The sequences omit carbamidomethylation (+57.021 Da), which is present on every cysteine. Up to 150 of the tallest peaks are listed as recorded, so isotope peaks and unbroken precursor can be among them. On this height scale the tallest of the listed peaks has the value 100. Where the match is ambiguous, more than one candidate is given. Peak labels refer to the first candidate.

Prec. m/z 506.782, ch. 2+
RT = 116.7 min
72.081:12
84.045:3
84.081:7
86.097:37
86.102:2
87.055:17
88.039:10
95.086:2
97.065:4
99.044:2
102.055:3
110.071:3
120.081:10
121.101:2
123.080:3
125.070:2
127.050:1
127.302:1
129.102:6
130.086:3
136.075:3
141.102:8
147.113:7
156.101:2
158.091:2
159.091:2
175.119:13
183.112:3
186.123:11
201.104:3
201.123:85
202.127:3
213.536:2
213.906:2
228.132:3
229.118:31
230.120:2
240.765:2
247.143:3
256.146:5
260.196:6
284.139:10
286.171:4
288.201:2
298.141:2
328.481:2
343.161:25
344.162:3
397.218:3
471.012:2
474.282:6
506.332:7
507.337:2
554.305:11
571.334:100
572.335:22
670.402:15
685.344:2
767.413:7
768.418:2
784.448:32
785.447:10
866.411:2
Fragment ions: {"175.12": "y1", "288.20": "y2", "474.28": "y3", "571.33": "y4", "286.17": "y4^2+", "670.40": "y5", "784.45": "y6", "229.12": "b2", "343.16": "b3", "158.09": "y1-NH3", "554.31": "y4-NH3", "767.41": "y6-NH3", "88.04": "a1", "201.12": "a2", "228.13": "int LN", "256.15": "int PW-CO", "284.14": "int PW", "72.08": "Imm-V", "86.10": "Imm-L/I", "87.06": "Imm-N", "159.09": "Imm-W", "202.13": "a2 isotope", "230.12": "b2 isotope", "344.16": "b3 isotope", "572.34": "y4 isotope", "768.42": "y6-NH3 isotope", "785.45": "y6 isotope"}
Proposed peptide: DLNVPWLR (confidence 99%)
Modified residues: none | Calculated mass: 1011.5502 Da | Explained intensity: 79% | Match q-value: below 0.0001 | Measured neutral mass: 1011.549 Da

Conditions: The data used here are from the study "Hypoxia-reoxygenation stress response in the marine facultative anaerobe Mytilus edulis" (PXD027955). The sample was obtained from Mytilus edulis. Sample conditions: material: digestive gland mitochondria; extract: phosphoprotein enrichment; treatment: normoxic control. enzyme=trypsin. Measured on Q Exactive.